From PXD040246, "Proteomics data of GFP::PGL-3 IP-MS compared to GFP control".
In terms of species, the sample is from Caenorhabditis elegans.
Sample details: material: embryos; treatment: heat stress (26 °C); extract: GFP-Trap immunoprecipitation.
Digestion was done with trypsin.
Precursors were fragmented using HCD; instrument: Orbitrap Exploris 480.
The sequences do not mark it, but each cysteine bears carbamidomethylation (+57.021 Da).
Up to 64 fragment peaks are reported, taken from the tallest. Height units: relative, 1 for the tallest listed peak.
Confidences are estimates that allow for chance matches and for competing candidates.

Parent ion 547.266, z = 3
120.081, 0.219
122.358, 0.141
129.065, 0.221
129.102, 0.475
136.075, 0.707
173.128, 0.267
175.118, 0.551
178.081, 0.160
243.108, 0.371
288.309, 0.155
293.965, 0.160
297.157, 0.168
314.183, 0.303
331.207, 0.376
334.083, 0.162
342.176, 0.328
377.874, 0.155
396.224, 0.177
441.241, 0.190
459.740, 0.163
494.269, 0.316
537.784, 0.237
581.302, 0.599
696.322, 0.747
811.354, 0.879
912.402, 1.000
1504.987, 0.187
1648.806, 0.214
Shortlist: {"AGNVVSSITDDSYGVR": "99%"}
PTMs: none
Molecular formula: C68H110N20O27
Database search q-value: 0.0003
Assignments: {"129.065": "b(2)", "136.075": "imm. Y", "175.118": "y(1)", "243.108": "b(3)", "314.183": "y(3)-NH3", "331.207": "y(3)", "342.176": "b(4)", "441.241": "b(5)", "494.269": "y(4)", "581.302": "y(5)", "696.322": "y(6)", "811.354": "y(7)", "912.402": "y(8)"}